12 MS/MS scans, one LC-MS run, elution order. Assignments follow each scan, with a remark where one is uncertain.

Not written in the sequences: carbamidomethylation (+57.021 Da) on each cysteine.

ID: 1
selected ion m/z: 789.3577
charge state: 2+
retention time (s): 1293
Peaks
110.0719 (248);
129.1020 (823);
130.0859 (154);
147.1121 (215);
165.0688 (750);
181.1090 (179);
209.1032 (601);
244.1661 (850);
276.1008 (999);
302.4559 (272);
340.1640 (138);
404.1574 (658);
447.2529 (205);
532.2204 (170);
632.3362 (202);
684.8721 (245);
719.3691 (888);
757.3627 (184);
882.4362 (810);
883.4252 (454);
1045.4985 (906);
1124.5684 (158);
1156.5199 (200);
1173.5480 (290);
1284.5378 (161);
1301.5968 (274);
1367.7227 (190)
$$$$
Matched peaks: [(276.1008, "b2"), (1045.4985, "y9"), (719.3691, "y7"), (129.1020, "y1-18"), (882.4362, "y8"), (404.1574, "b3"), (1173.5480, "y10"), (1301.5968, "y11"), (147.1121, "y1"), (447.2529, "y4"), (632.3362, "y6"), (1156.5199, "y10-17"), (532.2204, "b4"), (130.0859, "y1-17"), (340.1640, "b3-64")]
Peptide call: M(ox)QQQYYSGQSNVK picked at isotope +1
Confidence: almost certain, 99%

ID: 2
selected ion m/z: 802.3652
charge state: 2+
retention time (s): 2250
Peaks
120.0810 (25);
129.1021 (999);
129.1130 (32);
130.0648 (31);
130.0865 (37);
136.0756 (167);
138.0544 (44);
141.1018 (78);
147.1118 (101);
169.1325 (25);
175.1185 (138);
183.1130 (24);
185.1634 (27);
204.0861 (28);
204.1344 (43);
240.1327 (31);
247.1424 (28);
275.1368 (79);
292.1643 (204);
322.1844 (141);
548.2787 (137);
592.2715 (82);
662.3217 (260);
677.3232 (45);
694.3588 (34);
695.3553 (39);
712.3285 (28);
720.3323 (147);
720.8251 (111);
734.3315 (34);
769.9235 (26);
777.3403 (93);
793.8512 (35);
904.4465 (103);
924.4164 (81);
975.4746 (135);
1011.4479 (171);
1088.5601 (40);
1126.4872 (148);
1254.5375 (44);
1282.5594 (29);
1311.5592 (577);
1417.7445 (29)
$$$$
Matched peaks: [(1311.5592, "y11"), (662.3217, "y5"), (292.1643, "b2"), (1011.4479, "y8"), (136.0756, "Imm-Y"), (1126.4872, "y9"), (720.3323, "y12^2"), (322.1844, "y2"), (175.1185, "y1"), (548.2787, "y4"), (777.3403, "y6"), (592.2715, "b5"), (924.4164, "y7"), (275.1368, "b2-17"), (1254.5375, "y10"), (129.1130, "Imm-R"), (120.0810, "Imm-F")]
Peptide call: YKGQDSFDNPEFR picked at isotope +1
Confidence: almost certain, 99%
Organism: Nasonia vitripennis

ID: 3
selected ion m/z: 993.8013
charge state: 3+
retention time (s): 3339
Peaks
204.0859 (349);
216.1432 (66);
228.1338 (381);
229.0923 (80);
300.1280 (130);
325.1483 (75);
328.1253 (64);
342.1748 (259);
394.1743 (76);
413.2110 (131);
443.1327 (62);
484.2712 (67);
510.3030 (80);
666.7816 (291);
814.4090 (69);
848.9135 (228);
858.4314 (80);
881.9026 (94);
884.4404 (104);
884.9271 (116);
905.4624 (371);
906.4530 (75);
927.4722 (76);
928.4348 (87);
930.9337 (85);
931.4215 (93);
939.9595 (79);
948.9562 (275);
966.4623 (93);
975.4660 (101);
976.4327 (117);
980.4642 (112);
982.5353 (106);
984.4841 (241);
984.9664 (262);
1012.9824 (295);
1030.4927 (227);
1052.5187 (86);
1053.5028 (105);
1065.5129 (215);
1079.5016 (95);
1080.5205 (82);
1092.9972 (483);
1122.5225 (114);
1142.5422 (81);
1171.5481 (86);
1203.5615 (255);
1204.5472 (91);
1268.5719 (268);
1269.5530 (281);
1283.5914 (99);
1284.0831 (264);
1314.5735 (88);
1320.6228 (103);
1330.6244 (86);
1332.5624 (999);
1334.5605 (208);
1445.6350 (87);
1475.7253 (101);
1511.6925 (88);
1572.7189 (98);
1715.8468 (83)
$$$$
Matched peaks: [(1332.5624, "y11"), (228.1338, "b2"), (666.7816, "y11^2"), (1268.5719, "y11-64"), (1284.0831, "b23-18^2"), (342.1748, "b3"), (1203.5615, "y21^2"), (1065.5129, "y19^2"), (413.2110, "b4"), (300.1280, "int NNA"), (980.4642, "y17^2"), (1283.5914, "y22^2"), (1314.5735, "y11-18"), (1445.6350, "y12"), (1171.5481, "b21^2"), (930.9337, "y16^2"), (394.1743, "y3"), (325.1483, "b3-17")]
Peptide call: INNACFEAVVVTNTIPQDAHM(ox)KDCSK picked at isotope +1
Confidence: more likely than not, 80%
Next best: INNACFEAVVVTNTIP(ox)QDAHMKDCSK picked at isotope +1 (less likely, 10%)

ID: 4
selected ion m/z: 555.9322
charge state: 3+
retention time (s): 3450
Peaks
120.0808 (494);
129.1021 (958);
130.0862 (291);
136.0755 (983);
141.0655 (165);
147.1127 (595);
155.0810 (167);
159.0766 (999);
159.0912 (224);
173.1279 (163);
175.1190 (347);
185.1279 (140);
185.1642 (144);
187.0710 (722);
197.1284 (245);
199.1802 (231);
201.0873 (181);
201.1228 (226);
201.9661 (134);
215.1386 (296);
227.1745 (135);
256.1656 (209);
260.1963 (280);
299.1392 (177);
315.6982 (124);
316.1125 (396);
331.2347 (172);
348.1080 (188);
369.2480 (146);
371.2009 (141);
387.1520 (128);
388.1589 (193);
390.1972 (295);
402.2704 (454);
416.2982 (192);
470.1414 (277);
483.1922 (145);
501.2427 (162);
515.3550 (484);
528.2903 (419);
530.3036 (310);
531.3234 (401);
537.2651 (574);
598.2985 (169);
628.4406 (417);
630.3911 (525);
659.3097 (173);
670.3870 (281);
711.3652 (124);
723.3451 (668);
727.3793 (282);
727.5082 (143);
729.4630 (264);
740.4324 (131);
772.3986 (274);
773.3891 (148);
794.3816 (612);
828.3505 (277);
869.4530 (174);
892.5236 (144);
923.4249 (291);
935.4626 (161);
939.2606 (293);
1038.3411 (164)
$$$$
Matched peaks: [(129.1021, "y1-18"), (147.1127, "y1"), (515.3550, "y5"), (402.2704, "y4"), (628.4406, "y6"), (130.0862, "y1-17"), (260.1963, "y2"), (470.1414, "b8^2"), (348.1080, "b6^2"), (331.2347, "y3"), (1038.3411, "b9"), (727.5082, "y7")]
Peptide call: ANNRADEDVIIAALK and an iron(III) ion in place of three protons (+52.911 Da), position not fixed by the fragments
Confidence: highly likely, 90%
Organism: Nasonia vitripennis

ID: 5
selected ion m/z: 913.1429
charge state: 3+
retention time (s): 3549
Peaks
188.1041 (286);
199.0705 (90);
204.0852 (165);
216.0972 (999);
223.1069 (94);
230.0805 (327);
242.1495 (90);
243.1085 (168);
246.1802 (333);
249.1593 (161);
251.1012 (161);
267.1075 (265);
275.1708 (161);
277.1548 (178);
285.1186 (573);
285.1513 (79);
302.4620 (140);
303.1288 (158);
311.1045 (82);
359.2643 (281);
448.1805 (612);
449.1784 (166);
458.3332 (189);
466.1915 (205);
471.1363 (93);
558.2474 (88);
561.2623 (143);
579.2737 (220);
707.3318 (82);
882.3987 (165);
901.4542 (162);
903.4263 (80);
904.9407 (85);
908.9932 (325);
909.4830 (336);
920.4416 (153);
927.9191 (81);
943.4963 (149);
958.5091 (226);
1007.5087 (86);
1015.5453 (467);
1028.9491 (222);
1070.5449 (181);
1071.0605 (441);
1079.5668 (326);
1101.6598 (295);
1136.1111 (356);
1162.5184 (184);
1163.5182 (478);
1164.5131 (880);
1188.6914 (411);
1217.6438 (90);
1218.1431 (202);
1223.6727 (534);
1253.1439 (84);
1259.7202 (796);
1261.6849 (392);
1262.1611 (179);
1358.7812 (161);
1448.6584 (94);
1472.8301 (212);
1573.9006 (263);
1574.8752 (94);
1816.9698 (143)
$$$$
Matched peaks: [(216.0972, "b2"), (1164.5131, "b10 isotope"), (1259.7202, "y12"), (448.1805, "b4-18"), (285.1186, "b3-18"), (1163.5182, "b10"), (1015.5453, "y19^2"), (1071.0605, "y20-17^2"), (1188.6914, "y11"), (1136.1111, "y21^2"), (246.1802, "y2"), (1079.5668, "y20^2"), (908.9932, "y17^2"), (1101.6598, "y10"), (188.1041, "a2"), (359.2643, "y3"), (1573.9006, "y15"), (958.5091, "y18^2"), (579.2737, "b5"), (1472.8301, "y14"), (466.1915, "b4"), (1218.1431, "y22^2 isotope"), (458.3332, "y4"), (1070.5449, "y20-18^2"), (277.1548, "int YI"), (243.1085, "int QN"), (1358.7812, "y13"), (249.1593, "int YI-28"), (251.1012, "int SY"), (303.1288, "b3"), (920.4416, "b8"), (561.2623, "b5-18"), (1816.9698, "y17"), (223.1069, "int SY-28"), (199.0705, "b2-17"), (242.1495, "int IQ"), (1217.6438, "y22^2"), (707.3318, "b6"), (903.4263, "b8-17")]
Peptide call: NTSYIQNVNETNVASGDTEKIVIVK picked at isotope +1
Confidence: almost certain, 99%

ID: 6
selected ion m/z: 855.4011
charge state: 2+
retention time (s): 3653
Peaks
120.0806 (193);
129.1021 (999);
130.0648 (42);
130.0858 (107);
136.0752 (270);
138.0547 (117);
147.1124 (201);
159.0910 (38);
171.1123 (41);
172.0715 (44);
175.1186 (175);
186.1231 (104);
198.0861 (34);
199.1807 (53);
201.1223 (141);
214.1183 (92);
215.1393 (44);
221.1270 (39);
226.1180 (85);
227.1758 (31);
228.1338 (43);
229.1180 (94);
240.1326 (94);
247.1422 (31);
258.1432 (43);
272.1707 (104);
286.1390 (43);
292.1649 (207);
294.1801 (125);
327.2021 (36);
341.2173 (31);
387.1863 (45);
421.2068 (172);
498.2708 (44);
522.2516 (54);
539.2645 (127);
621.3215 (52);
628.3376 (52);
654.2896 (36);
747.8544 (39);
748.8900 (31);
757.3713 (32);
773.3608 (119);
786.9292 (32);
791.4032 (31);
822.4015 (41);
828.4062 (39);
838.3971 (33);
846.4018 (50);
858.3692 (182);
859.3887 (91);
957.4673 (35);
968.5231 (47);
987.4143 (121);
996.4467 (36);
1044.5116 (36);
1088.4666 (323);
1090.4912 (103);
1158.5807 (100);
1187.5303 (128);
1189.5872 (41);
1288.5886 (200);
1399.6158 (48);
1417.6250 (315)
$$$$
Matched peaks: [(129.1021, "y1-18"), (1088.4666, "y9"), (1417.6250, "y12"), (136.0752, "Imm-Y"), (292.1649, "b2"), (147.1124, "y1"), (1288.5886, "y11"), (120.0806, "Imm-F"), (858.3692, "y7"), (421.2068, "b3"), (201.1223, "int TV"), (1187.5303, "y10"), (539.2645, "y4"), (294.1801, "y2"), (987.4143, "y8"), (773.3608, "y13^2"), (130.0858, "y1-17"), (240.1326, "int KE-18"), (522.2516, "b4"), (621.3215, "b5"), (1399.6158, "y12-18"), (387.1863, "int VTEG"), (258.1432, "int KE"), (654.2896, "y5")]
Peptide call: YKETVTEGFDNMFK picked at isotope +1
Confidence: almost certain, 99%
Organism: Nasonia vitripennis

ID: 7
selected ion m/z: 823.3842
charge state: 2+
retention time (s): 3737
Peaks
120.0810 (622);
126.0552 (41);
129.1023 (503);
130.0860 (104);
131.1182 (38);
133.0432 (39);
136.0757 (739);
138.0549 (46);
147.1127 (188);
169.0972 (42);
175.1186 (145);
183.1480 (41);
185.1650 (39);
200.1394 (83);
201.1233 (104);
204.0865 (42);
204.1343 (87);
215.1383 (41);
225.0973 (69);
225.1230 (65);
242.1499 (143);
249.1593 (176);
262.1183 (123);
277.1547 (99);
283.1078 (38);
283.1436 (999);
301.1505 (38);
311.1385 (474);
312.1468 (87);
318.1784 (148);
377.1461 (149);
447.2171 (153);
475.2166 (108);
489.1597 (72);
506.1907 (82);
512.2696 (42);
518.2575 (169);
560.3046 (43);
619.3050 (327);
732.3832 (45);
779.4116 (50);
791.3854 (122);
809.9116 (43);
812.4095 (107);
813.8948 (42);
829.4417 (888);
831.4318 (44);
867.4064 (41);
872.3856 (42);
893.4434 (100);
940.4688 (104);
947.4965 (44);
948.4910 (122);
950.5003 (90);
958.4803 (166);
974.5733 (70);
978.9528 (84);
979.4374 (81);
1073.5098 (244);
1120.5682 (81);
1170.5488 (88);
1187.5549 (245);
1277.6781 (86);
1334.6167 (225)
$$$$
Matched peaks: [(283.1436, "a2"), (829.4417, "y8"), (136.0757, "Imm-Y"), (120.0810, "Imm-F"), (129.1023, "y1-18"), (311.1385, "b2"), (619.3050, "y6"), (1187.5549, "y11"), (1073.5098, "y10"), (1334.6167, "y12"), (147.1127, "y1"), (518.2575, "y5"), (958.4803, "y9"), (447.2171, "y4"), (377.1461, "int FND"), (318.1784, "y3"), (262.1183, "int FN"), (812.4095, "y8-17"), (940.4688, "y9-18"), (130.0860, "y1-17"), (204.1343, "y2"), (506.1907, "int FNDE"), (732.3832, "y7"), (512.2696, "int PITAE"), (215.1383, "int IT"), (301.1505, "y3-17")]
Peptide call: FYFNDEPITAENGK picked at isotope +1
Confidence: almost certain, 99%
Organism: Nasonia vitripennis

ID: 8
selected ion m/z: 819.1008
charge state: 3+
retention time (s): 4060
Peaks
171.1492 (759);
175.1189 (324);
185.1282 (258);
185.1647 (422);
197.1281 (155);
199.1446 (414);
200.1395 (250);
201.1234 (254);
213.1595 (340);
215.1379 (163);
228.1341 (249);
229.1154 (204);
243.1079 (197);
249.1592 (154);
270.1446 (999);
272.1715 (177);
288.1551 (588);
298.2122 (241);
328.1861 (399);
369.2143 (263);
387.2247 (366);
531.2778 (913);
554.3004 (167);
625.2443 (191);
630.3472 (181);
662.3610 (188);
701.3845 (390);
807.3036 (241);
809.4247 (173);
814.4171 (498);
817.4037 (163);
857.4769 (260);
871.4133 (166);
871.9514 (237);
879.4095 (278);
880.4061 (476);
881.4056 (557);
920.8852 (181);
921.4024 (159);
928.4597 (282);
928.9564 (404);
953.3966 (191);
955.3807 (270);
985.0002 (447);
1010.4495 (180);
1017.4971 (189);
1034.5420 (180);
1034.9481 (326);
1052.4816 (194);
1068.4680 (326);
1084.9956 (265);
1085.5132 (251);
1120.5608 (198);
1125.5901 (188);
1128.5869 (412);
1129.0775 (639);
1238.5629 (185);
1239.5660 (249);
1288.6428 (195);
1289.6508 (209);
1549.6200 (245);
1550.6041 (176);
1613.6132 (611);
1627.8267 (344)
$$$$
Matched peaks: [(270.1446, "int VST-18"), (171.1492, "a2"), (288.1551, "int VST"), (814.4171, "y12^2"), (985.0002, "y15^2"), (199.1446, "b2"), (1128.5869, "y18^2"), (928.9564, "y14^2 isotope"), (387.2247, "b4"), (1627.8267, "y12"), (175.1189, "y1"), (928.4597, "y14^2"), (369.2143, "b4-18"), (1289.6508, "y9 isotope"), (1288.6428, "y9"), (1125.5901, "y8"), (1034.5420, "y16^2"), (554.3004, "y4")]
Peptide call: VVSTVLNNPELYEQWKEHIR picked at isotope +1
Confidence: highly likely, 90%
Organism: Nasonia vitripennis

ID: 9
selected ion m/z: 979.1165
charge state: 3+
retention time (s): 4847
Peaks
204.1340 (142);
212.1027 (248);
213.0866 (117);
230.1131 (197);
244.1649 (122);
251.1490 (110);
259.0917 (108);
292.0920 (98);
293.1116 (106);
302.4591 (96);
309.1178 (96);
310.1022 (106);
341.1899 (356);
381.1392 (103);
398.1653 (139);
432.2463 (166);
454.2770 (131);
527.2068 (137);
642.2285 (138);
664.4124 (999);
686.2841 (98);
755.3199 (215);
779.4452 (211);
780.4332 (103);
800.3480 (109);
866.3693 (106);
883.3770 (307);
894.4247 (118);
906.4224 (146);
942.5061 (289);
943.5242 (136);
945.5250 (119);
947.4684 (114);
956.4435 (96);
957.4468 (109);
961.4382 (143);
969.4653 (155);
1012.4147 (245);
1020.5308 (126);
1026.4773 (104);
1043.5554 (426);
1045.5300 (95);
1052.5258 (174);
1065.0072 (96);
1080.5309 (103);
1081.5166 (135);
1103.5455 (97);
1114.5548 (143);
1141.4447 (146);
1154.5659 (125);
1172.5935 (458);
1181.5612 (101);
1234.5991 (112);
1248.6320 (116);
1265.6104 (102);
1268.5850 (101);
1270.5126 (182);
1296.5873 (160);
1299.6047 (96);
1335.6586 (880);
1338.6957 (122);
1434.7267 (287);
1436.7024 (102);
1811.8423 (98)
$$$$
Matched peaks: [(664.4124, "y6"), (1335.6586, "y11"), (1172.5935, "y10"), (1043.5554, "y9"), (341.1899, "y3"), (883.3770, "b8"), (942.5061, "y8"), (1434.7267, "y12"), (212.1027, "b2"), (1012.4147, "b9"), (755.3199, "b7"), (779.4452, "y7"), (230.1131, "int TQ"), (1270.5126, "b11"), (1141.4447, "b10"), (204.1340, "y2"), (398.1653, "b4"), (642.2285, "b6"), (527.2068, "b5"), (1081.5166, "y18-17^2"), (454.2770, "y4"), (1154.5659, "y10-18"), (213.0866, "int PD"), (251.1490, "int LH"), (259.0917, "int EE"), (293.1116, "int YE"), (310.1022, "b3-17"), (381.1392, "b4-17"), (1268.5850, "y21^2"), (309.1178, "b3-18")]
Peptide call: NPDAEDLQEEETQVYETYDPLLHGK picked at isotope +2
Confidence: highly likely, 95%
Organism: Nasonia vitripennis

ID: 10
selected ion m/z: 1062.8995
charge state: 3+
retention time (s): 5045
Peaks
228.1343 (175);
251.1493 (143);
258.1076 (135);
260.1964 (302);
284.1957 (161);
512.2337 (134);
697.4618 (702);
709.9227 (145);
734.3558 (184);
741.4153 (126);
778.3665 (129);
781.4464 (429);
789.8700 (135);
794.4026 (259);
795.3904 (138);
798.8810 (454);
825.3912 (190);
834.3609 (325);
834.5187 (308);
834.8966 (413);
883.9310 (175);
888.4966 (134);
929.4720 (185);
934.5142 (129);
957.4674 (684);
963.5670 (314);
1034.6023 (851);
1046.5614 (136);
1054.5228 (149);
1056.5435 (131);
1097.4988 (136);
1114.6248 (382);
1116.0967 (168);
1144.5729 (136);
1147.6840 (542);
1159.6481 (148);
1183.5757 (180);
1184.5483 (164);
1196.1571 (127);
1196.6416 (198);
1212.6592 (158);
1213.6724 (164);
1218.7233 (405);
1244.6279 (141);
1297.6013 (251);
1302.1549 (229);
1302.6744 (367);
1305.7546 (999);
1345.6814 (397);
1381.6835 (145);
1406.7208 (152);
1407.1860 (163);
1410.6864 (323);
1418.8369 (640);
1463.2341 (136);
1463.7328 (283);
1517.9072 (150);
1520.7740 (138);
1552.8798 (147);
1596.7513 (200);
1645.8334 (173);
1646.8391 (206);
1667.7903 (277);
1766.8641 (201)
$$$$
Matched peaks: [(1305.7546, "y12"), (1034.6023, "y9"), (697.4618, "y6"), (957.4674, "b8"), (1418.8369, "y13"), (1147.6840, "y10"), (798.8810, "b15^2"), (1218.7233, "y11"), (1114.6248, "y22^2"), (1410.6864, "b13"), (963.5670, "y8"), (834.5187, "y7"), (260.1964, "y2"), (1463.7328, "b28^2 isotope"), (1667.7903, "b16"), (794.4026, "b7"), (1297.6013, "b12"), (1766.8641, "b17"), (1596.7513, "b15"), (825.3912, "b16-18^2"), (929.4720, "a8"), (734.3558, "b14^2"), (1183.5757, "b10"), (883.9310, "b17^2"), (228.1343, "int NL"), (284.1957, "int AVL"), (1406.7208, "b27^2"), (1517.9072, "y14"), (1054.5228, "b9"), (709.9227, "y13^2"), (1244.6279, "b24^2"), (1463.2341, "b28^2"), (258.1076, "int GEA"), (789.8700, "b15-18^2"), (1196.1571, "y23^2")]
Peptide call: IVTVEDHYPEGGLGEAVLSAIAEHPNLILK picked at isotope +2
Confidence: almost certain, 99%
Organism: Nasonia vitripennis

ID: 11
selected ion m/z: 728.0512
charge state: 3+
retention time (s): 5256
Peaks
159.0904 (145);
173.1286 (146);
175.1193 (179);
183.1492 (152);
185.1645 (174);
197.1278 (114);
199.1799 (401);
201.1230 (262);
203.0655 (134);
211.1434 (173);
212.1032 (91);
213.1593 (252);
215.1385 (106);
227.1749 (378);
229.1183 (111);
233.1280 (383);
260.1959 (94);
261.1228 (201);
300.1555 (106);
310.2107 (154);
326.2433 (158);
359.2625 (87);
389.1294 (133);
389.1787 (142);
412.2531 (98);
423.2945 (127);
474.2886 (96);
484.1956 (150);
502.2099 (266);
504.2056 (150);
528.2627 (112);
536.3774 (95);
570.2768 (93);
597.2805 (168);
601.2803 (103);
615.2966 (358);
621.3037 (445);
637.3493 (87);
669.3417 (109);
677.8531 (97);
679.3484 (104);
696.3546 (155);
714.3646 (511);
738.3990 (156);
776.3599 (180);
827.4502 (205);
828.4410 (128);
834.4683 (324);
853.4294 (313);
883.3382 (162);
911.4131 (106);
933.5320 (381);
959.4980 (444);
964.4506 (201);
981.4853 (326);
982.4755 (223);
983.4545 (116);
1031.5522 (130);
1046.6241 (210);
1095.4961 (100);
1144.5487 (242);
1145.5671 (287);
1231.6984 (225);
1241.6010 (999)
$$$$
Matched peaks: [(1241.6010, "y10"), (714.3646, "b7"), (621.3037, "y10^2"), (199.1799, "int LL-28"), (233.1280, "int PY-28"), (227.1749, "int LL"), (615.2966, "b6"), (981.4853, "y8"), (853.4294, "y7"), (502.2099, "b5"), (201.1230, "int DL-28"), (213.1593, "int LV"), (1144.5487, "y9"), (827.4502, "b8"), (261.1228, "int PY"), (964.4506, "y8-17"), (185.1645, "int LV-28"), (211.1434, "int IP"), (597.2805, "b6-18"), (326.2433, "int LLV"), (738.3990, "y6"), (696.3546, "b7-18"), (183.1492, "int IP-28"), (504.2056, "int PYQD"), (389.1787, "int PYQ"), (203.0655, "b2"), (389.1294, "b4"), (423.2945, "int VLIP"), (229.1183, "int DL"), (300.1555, "int ADL"), (474.2886, "y4"), (260.1959, "y2"), (637.3493, "y5"), (359.2625, "y3")]
Peptide call: SDADLLVLIPYQDTYDVIK picked at isotope +1
Confidence: almost certain, 99%
Organism: Nasonia vitripennis

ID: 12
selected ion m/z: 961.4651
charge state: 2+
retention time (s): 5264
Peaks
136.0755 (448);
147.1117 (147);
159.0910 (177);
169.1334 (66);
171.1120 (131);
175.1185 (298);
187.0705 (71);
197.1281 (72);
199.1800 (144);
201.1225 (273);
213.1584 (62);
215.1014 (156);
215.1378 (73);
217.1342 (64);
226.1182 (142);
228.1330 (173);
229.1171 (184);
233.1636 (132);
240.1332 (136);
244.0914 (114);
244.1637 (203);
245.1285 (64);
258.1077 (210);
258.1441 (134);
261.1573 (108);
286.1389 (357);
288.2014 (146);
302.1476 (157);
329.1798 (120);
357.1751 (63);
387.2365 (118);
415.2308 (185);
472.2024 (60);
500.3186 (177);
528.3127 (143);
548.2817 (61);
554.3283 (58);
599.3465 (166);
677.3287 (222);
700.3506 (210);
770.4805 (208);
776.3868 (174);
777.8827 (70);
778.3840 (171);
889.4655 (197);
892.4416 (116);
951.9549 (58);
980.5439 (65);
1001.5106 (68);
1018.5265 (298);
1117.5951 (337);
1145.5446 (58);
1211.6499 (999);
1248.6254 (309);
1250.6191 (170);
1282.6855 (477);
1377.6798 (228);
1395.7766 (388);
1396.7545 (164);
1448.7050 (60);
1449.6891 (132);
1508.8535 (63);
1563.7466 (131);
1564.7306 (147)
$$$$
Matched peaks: [(286.1389, "b3"), (1117.5951, "y9"), (1248.6254, "y10"), (1018.5265, "y8"), (175.1185, "y1"), (1377.6798, "y11"), (677.3287, "y5"), (258.1077, "int DAA"), (889.4655, "y7"), (776.3868, "y6"), (215.1014, "b2"), (288.2014, "y2"), (258.1441, "a3"), (1563.7466, "y13"), (329.1798, "a4"), (1001.5106, "y8-17"), (357.1751, "b4"), (548.2817, "y4"), (472.2024, "b5"), (1448.7050, "y12"), (951.9549, "prec-17^2")]
Peptide call: VDAADAEMVELVEMEIR picked at isotope +2
Confidence: almost certain, 99%
Organism: Nasonia vitripennis

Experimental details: The sample under study is from Nasonia vitripennis. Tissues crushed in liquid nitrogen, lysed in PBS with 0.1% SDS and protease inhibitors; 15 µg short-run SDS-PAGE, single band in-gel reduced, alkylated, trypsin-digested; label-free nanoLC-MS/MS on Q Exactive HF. The digestion used trypsin. Spectrometer: Q Exactive HF.